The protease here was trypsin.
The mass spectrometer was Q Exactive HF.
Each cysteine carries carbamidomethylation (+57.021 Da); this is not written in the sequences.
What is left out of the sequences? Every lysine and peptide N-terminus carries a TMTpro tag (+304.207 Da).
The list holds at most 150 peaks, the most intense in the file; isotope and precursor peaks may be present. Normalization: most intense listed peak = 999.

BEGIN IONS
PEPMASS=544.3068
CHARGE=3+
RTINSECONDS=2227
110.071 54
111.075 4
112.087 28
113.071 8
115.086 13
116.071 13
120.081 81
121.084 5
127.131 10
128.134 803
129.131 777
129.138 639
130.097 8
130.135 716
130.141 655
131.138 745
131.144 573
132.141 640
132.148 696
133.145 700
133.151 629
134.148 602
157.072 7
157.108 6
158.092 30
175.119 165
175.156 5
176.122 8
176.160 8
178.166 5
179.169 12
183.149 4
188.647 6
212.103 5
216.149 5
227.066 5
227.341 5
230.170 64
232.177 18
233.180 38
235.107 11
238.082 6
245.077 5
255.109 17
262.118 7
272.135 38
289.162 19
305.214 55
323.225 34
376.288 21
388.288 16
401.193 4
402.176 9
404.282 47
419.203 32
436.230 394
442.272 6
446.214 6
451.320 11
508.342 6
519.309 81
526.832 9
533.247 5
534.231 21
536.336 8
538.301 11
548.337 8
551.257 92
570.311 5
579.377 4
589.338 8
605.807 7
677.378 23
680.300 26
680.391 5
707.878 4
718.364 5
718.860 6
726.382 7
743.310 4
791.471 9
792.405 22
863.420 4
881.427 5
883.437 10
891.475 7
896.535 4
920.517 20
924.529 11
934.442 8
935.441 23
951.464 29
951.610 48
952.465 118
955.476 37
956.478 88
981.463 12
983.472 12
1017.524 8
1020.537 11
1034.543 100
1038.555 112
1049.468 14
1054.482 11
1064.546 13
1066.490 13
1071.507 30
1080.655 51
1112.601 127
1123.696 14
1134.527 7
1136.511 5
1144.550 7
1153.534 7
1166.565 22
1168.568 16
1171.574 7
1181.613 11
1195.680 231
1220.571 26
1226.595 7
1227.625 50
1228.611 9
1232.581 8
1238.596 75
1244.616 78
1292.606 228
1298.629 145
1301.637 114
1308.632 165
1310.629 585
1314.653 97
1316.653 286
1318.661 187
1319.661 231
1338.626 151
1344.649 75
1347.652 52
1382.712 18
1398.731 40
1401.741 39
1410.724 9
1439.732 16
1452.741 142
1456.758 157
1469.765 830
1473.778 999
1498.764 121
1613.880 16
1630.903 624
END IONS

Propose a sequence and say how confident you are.
VDKEDFNR
How sure: 99%
Other candidates: n/a

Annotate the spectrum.
ion	m/z
y1	175.119
y2	289.162
y3	436.230
y4	551.257
y5	680.300
y6	1112.601
y7	1227.625
b1	404.282
b2	519.309
b3	951.610
b4	1080.655
b5	1195.680
y1-18	157.108
y1-17	158.092
y2-17	272.135
y3-17	419.203
y4-18	533.247
y4-17	534.231
y7-17(2+)	605.807
b5-18(2+)	589.338
a1	376.288
precursor-18(3+)	538.301
precursor	1630.903
R-17 immonium	112.087
F immonium	120.081
whole tag	305.214
reporter ion	127.131
reporter ion	128.134
reporter ion	129.131
reporter ion	129.138
reporter ion	130.135
reporter ion	130.141
reporter ion	131.138
reporter ion	131.144
reporter ion	132.141
reporter ion	132.148
reporter ion	133.145
reporter ion	133.151
reporter ion	134.148
F immonium isotope	121.084
y1 isotope	176.122

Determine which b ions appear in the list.
b1, b2, b3, b4 and b5.

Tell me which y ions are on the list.
y1, y2, y3, y4, y5, y6 and y7.

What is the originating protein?
Rap guanine nucleotide exchange factor 4 (Rapgef4, D3KR63), residues 448 to 455.